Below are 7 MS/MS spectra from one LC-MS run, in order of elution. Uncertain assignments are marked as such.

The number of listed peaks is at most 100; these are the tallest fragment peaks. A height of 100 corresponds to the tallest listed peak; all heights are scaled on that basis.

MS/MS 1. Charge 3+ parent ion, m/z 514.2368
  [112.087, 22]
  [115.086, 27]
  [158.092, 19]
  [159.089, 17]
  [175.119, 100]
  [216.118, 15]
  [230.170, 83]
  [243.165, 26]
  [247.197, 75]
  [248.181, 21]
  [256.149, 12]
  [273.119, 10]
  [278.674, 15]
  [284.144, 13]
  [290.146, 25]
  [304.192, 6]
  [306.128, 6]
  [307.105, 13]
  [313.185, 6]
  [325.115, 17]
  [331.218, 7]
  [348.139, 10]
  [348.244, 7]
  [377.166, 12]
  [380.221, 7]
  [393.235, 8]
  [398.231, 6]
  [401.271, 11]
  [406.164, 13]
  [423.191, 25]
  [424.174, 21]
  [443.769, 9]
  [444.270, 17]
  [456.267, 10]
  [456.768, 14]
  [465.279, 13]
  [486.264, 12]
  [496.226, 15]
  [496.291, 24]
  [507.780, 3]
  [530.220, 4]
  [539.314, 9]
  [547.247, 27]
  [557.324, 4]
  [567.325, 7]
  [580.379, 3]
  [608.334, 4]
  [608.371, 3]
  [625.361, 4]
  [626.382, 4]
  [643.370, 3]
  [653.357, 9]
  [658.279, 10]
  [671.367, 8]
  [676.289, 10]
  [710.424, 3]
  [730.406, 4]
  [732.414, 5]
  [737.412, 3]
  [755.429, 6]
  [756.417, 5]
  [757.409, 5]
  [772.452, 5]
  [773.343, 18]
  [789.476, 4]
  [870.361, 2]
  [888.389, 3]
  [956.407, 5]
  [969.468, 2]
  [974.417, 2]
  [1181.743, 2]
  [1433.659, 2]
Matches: {"[TMT6plex]-TRS[Phospho]NPEGAEDR": 0.90, "[TMT6plex]-T[Phospho]RSNPEGAEDR": 0.10}
The site of the modification is ambiguous.
Measured neutral mass: 1539.689 Da
Marked peaks (best match): 112.087 imm R-NH3, 158.092 y(1)-NH3, 175.119 y(1), 230.170 cleaved tag, 273.119 y(2)-NH3, 278.674 b(3)-H3PO4^2, 290.146 y(2), 331.218 b(1), 530.220 y(5)-NH3, 547.247 y(5), 658.279 y(6)-H2O, 676.289 y(6), 773.343 y(7), 870.361 y(8)-NH3, 956.407 y(9)-H3PO4

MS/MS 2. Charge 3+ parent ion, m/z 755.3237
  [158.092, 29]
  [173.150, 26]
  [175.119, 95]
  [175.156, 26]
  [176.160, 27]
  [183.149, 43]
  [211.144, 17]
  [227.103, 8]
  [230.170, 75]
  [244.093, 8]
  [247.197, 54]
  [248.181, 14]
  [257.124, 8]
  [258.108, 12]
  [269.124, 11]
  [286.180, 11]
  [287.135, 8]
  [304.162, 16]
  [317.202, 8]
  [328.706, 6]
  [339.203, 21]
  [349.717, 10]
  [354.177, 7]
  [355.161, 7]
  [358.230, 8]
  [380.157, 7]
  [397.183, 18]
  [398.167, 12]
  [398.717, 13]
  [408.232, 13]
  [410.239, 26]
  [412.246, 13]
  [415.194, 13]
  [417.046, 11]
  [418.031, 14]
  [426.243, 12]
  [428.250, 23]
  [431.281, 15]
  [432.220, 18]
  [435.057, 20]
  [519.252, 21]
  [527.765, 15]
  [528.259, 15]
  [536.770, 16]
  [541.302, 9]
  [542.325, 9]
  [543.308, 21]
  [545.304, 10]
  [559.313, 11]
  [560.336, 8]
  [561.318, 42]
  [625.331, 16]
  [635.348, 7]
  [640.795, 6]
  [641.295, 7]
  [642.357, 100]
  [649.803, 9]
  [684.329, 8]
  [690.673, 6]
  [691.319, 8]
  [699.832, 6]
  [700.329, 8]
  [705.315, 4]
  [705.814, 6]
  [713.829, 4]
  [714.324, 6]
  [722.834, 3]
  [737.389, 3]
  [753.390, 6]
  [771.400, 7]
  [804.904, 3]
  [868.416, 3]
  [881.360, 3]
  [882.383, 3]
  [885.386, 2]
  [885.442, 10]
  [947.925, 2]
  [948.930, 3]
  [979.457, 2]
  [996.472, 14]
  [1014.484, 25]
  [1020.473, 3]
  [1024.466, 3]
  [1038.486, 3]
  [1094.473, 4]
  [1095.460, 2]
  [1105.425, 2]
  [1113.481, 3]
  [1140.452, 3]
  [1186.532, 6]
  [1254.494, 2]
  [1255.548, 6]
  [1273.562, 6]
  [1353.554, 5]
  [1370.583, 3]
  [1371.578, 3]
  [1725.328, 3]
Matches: {"[TMT6plex]-SRS[Phospho]RDS[Phospho]GDENEPIQER": 0.90, "[TMT6plex]-S[Phospho]RSRDS[Phospho]GDENEPIQER": 0.05}
The site of the modification is ambiguous.
Measured neutral mass: 2262.949 Da
Marked peaks (best match): 158.092 y(1)-NH3, 175.119 y(1), 230.170 cleaved tag, 287.135 y(2)-NH3, 304.162 y(2), 317.202 b(1), 339.203 internal PIQ, 349.717 b(4)-H3PO4^2, 415.194 y(3)-NH3, 432.220 y(3), 542.325 b(3)-H3PO4, 545.304 y(4), 625.331 y(5)-NH3, 642.357 y(5), 753.390 y(6)-H2O, 771.400 y(6), 868.416 y(7)-NH3, 885.442 y(7), 996.472 y(8)-H2O, 1014.484 y(8), 1186.532 y(10), 1255.548 y(11)-H3PO4, 1370.583 y(12)-H3PO4, 1371.578 y(12)-H3PO4 M+1

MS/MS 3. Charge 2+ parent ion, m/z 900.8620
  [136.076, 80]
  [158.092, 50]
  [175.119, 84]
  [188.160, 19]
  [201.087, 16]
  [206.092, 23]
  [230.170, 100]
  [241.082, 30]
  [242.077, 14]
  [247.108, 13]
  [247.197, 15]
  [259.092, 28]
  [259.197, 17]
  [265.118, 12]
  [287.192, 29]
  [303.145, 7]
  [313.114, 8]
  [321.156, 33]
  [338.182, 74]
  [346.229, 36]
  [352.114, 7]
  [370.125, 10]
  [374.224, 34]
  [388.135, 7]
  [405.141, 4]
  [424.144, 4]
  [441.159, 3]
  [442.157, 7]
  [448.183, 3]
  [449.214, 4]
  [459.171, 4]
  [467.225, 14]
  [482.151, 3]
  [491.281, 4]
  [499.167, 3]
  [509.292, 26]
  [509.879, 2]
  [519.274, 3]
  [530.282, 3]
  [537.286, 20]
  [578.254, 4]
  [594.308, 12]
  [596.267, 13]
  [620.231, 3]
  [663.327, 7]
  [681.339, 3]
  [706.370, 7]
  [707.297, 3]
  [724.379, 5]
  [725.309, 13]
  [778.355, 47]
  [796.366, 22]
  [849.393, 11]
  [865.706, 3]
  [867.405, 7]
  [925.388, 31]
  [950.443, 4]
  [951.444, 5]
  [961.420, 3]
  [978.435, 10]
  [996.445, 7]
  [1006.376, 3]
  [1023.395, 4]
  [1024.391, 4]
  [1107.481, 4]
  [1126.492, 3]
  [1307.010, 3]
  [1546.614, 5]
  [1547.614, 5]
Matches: {"[TMT6plex]-GSYGS[Phospho]DAEEEEYR": 0.99}
Measured neutral mass: 1799.709 Da
Marked peaks: 136.076 imm Y, 158.092 y(1)-NH3, 175.119 y(1), 201.087 internal AE, 230.170 cleaved tag, 241.082 internal EE-H2O, 259.092 internal EE, 259.197 a(1), 287.192 b(1), 321.156 y(2)-NH3, 338.182 y(2), 346.229 a(2), 370.125 internal EEE-H2O, 374.224 b(2), 388.135 internal EEE, 449.214 y(3)-H2O, 459.171 internal AEEE, 467.225 y(3), 509.292 a(3), 519.274 b(3)-H2O, 537.286 b(3), 578.254 y(4)-H2O, 594.308 b(4), 596.267 y(4), 663.327 b(5)-H3PO4, 707.297 y(5)-H2O, 725.309 y(5), 778.355 b(6)-H3PO4, 849.393 b(7)-H3PO4, 925.388 y(7), 978.435 b(8)-H3PO4, 1023.395 y(8)-NH3, 1024.391 y(8)-NH3 M+1, 1107.481 b(9)-H3PO4

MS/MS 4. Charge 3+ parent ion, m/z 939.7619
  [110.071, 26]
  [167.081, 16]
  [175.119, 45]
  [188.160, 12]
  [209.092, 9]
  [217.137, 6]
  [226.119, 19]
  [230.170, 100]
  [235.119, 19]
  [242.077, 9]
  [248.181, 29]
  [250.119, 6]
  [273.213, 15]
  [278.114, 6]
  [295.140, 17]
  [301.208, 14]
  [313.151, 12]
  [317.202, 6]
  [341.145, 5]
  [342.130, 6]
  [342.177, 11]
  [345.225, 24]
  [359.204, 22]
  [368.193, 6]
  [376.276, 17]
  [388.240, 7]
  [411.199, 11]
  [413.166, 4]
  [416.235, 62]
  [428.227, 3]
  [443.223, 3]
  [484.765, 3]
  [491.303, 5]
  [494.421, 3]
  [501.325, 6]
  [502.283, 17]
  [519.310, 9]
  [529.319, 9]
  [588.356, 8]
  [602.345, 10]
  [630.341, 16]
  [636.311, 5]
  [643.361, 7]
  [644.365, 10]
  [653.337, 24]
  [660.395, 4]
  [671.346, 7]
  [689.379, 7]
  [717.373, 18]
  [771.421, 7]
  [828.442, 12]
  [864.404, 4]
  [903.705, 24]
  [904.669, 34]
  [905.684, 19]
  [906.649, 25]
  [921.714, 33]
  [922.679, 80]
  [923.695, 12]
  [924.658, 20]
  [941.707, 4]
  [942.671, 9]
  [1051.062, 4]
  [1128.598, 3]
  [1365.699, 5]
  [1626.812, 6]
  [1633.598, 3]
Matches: {"[TMT6plex]-SANQSPQS[Phospho]VGSSGVDSGVESTSDGLR": 0.25, "[TMT6plex]-SANQSPQSVGS[Phospho]SGVDSGVESTSDGLR": 0.25, "[TMT6plex]-SANQSPQSVGSSGVDS[Phospho]GVESTSDGLR": 0.20, "[TMT6plex]-SANQSPQSVGSS[Phospho]GVDSGVESTSDGLR": 0.15}
The site of the modification is ambiguous.
Measured neutral mass: 2816.264 Da
Marked peaks (best match): 175.119 y(1), 230.170 cleaved tag, 317.202 b(1), 345.225 y(3), 388.240 b(2), 443.223 y(4)-NH3, 502.283 b(3), 602.345 a(4), 630.341 b(4), 689.379 a(5), 717.373 b(5), 864.404 y(8)

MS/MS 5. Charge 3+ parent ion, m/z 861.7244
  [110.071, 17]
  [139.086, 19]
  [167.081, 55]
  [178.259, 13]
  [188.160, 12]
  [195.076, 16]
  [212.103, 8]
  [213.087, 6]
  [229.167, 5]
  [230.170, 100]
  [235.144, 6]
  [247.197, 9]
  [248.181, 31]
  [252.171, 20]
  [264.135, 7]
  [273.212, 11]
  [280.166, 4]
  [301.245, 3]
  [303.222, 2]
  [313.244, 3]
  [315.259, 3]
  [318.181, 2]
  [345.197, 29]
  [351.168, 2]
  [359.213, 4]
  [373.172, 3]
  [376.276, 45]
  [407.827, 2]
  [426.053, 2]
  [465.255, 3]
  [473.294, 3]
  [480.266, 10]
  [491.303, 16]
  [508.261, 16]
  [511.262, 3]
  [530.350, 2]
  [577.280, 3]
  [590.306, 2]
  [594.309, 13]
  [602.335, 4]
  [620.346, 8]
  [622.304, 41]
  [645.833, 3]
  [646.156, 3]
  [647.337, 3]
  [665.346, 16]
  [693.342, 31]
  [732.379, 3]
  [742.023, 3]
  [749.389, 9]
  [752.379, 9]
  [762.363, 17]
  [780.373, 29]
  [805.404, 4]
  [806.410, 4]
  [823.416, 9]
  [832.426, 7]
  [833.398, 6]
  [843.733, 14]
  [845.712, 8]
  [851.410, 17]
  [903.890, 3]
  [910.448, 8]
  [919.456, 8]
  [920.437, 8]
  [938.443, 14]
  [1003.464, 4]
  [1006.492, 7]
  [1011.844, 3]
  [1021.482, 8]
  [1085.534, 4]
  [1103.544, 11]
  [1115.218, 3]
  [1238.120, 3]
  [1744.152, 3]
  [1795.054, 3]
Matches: {"[TMT6plex]-DYNASASTIS[Phospho]PPSSM[Oxidation]EEDK[TMT6plex]": 0.70, "[TMT6plex]-DYNASASTISPPSS[Phospho]M[Oxidation]EEDK[TMT6plex]": 0.10, "[TMT6plex]-DYNASASTISPPS[Phospho]SM[Oxidation]EEDK[TMT6plex]": 0.10, "[TMT6plex]-DYNASAST[Phospho]ISPPSSM[Oxidation]EEDK[TMT6plex]": 0.05}
The site of the modification is ambiguous.
Measured neutral mass: 2582.151 Da
Marked peaks (best match): 230.170 cleaved tag, 345.197 b(1), 376.276 y(1), 473.294 y(2)-H2O, 480.266 a(2), 491.303 y(2), 508.261 b(2), 594.309 a(3), 602.335 y(3)-H2O, 620.346 y(3), 622.304 b(3), 665.346 a(4), 693.342 b(4), 749.389 y(4), 752.379 a(5), 762.363 b(5)-H2O, 780.373 b(5), 823.416 a(6), 832.426 y(5)-CH4SO, 833.398 b(6)-H2O, 851.410 b(6), 910.448 a(7), 919.456 y(6)-CH4SO, 920.437 b(7)-H2O, 938.443 b(7), 1006.492 y(7)-CH4SO, 1021.482 b(8)-H2O, 1103.544 y(8)-CH4SO

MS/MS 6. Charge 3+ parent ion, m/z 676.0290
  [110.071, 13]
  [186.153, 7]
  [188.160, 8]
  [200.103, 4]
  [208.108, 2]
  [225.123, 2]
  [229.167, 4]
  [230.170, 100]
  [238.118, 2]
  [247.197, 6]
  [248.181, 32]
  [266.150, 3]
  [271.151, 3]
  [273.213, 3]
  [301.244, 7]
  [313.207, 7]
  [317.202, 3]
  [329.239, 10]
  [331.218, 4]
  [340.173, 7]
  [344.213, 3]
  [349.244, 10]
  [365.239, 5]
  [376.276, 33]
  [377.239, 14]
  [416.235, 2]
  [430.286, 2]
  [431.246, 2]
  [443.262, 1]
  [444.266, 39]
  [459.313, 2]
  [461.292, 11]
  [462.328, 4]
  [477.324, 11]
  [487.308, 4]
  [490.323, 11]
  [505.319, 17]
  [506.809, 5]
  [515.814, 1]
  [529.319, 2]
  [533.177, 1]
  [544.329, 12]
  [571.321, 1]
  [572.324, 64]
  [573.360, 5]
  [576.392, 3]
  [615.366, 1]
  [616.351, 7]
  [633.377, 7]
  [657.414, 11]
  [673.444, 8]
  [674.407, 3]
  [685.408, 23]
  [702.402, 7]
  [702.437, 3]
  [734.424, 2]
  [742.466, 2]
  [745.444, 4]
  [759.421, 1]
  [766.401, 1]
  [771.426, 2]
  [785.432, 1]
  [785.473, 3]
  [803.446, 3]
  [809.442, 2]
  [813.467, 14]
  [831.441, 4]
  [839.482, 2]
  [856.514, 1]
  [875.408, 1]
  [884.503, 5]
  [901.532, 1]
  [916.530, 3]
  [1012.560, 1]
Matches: {"[TMT6plex]-VDQLQAQLS[Phospho]TQEK[TMT6plex]": 0.95}
Measured neutral mass: 2025.065 Da
Marked peaks: 200.103 internal QA, 230.170 cleaved tag, 301.244 a(1), 329.239 b(1), 376.276 y(1), 444.266 b(2), 487.308 y(2)-H2O, 505.319 y(2), 544.329 a(3), 572.324 b(3), 615.366 y(3)-H2O, 616.351 y(3)-NH3, 633.377 y(3), 657.414 a(4), 685.408 b(4), 734.424 y(4), 785.473 a(5), 803.446 y(5)-H3PO4, 813.467 b(5), 856.514 a(6), 884.503 b(6), 916.530 y(6)-H3PO4, 1012.560 b(7)

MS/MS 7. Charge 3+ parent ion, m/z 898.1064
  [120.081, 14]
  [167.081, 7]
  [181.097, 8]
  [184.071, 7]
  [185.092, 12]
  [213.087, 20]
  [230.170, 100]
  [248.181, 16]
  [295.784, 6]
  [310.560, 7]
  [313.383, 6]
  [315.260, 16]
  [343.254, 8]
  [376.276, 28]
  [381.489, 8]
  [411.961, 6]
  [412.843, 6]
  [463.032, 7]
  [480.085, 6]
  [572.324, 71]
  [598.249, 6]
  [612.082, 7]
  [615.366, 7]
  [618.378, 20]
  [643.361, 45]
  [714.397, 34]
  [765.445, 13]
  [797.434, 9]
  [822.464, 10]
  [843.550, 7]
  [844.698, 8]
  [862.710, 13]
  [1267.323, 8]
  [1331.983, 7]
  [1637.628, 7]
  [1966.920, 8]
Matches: {"[TMT6plex]-IGGDAAT[Phospho]TVNNSTPDFGFGGQK[TMT6plex]": 0.40, "[TMT6plex]-IGGDAATT[Phospho]VNNSTPDFGFGGQK[TMT6plex]": 0.20, "[TMT6plex]-IGGDAATTVNNST[Phospho]PDFGFGGQK[TMT6plex]": 0.20, "[TMT6plex]-IGGDAATTVNNS[Phospho]TPDFGFGGQK[TMT6plex]": 0.10}
The site of the modification is ambiguous.
Measured neutral mass: 2691.297 Da
Marked peaks (best match): 120.081 imm F, 185.092 internal PD-CO, 213.087 internal PD, 230.170 cleaved tag, 315.260 a(1), 343.254 b(1), 376.276 y(1), 572.324 b(4), 615.366 a(5), 618.378 y(4), 643.361 b(5), 714.397 b(6), 765.445 y(5), 797.434 b(7)-H3PO4, 822.464 y(6)

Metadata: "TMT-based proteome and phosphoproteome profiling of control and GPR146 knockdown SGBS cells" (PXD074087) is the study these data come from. The sample is from Homo sapiens. The study asks how the orphan receptor GPR146 shapes protein abundance and phosphorylation signalling in human SGBS preadipocytes. Control and GPR146 knockdown cells (three replicates each) were multiplexed with TMT6plex and analysed as total proteome input and as TiO2-enriched phosphopeptides, each fractionated by high-pH reversed phase. Sample conditions: strain: SGBS; material: preadipocyte cells; extract: TiO2-enriched phosphopeptides; multiplexed conditions: control and GPR146 knockdown, 3 replicates each. Enzymatic digestion was performed using trypsin. The measurements used Orbitrap Fusion Lumos as the mass spectrometer and HCD for fragmentation.